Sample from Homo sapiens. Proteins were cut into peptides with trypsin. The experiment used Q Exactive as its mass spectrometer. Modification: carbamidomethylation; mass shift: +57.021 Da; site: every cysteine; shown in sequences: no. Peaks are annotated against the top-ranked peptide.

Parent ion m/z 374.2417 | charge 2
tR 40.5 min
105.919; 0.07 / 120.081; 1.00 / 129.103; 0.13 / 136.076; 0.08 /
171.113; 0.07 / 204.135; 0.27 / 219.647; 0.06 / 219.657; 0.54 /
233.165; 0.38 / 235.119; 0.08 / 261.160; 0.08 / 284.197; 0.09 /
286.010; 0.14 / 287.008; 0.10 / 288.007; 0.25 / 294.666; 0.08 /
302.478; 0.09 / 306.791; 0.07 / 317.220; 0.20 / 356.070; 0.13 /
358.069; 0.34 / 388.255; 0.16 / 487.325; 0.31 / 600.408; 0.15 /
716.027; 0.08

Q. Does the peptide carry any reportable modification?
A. No reportable modification.

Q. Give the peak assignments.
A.
120.081  Imm-F
129.103  y1-H2O
171.113  int(IG)
204.135  y2
233.165  a2
261.160  b2
284.197  int(LIG)
317.220  y3
487.325  y5
600.408  y6

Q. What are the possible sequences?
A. FLIGLGK [secure, 98%]